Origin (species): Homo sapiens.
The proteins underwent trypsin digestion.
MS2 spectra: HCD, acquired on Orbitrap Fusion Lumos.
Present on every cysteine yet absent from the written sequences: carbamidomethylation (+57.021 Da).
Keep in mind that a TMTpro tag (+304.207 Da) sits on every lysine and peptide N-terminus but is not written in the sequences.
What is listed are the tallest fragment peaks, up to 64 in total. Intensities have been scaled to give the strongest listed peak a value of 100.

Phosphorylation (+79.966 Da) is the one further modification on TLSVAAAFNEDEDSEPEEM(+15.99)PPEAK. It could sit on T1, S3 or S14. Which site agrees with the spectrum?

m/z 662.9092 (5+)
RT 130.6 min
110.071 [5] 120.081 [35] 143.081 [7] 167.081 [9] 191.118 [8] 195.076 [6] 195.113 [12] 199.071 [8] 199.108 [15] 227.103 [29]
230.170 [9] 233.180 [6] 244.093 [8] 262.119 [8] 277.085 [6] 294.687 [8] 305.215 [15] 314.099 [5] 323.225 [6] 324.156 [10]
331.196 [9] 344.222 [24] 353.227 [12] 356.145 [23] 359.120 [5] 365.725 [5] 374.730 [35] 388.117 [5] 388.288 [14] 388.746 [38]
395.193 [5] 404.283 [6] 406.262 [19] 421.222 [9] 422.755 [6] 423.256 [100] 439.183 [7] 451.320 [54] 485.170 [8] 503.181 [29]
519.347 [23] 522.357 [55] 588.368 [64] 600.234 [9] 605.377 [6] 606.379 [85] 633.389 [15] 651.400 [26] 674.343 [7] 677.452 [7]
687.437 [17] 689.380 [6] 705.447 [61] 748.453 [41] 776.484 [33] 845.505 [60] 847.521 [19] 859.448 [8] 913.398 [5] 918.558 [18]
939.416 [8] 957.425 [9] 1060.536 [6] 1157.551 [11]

The position is S14, as in TLSVAAAFNEDEDS(+79.97)EPEEM(+15.99)PPEAK. It is S14, and not S3, that fits b3+ at 606.379, b4+ at 705.447 and b5+ at 776.484. The evidence from b3+ at 606.379, b4+ at 705.447 and b5+ at 776.484 fits S14 and not T1.

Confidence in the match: 99%
Labelled peaks: y5++ at 423.256, b3+ at 606.379, b3-H2O+ at 588.368, b4+ at 705.447, y5+ at 845.505, y2+ at 522.357, y1+ at 451.320, y4+ at 748.453, y4++ at 374.730, imm F at 120.081, b5+ at 776.484, EP internal at 227.103, PEEM(+15.99) internal at 503.181, y3+ at 651.400, b2+ at 519.347, EPE internal at 356.145, b1+ at 406.262, b6+ at 847.521, b7+ at 918.558, b4-H2O+ at 687.437, y3-H2O+ at 633.389, cleaved tag at 305.215, EP-CO internal at 199.108, PP internal at 195.113, PPE internal at 324.156, PEEM(+15.99)P internal at 600.234, FN internal at 262.119, NE internal at 244.093, a4+ at 677.452, y9++ at 674.343, AA internal at 143.081, EM(+15.99) internal at 277.085, NED internal at 359.120, y4-H2O++ at 365.725, PPEA internal at 395.193